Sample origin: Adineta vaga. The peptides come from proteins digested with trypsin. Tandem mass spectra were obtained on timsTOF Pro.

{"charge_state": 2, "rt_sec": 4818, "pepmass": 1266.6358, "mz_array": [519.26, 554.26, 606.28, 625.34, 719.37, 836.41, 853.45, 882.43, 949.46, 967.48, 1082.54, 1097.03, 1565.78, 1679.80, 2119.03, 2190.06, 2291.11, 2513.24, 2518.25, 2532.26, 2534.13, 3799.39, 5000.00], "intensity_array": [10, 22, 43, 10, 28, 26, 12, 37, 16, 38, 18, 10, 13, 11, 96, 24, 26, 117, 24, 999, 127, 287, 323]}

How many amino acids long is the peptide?
Residue count: 23.

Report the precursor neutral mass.
Taking the proton mass 1.00728 off the m/z and then multiplying by 2 gives 2531.257 Da.

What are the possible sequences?
QLTAPNDLNPGDTLSLYISSEQR
Certainty: very high, 99%
Competing matches: none

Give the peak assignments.
519.26,y4
606.28,y5
719.37,y6
882.43,y7
1082.54,y9
1565.78,y14
1679.80,y15
2119.03,y19
2190.06,y20
2291.11,y21
625.34,b6
853.45,b8
967.48,b9
836.41,b8-NH3
949.46,b9-H2O
2532.26,precursor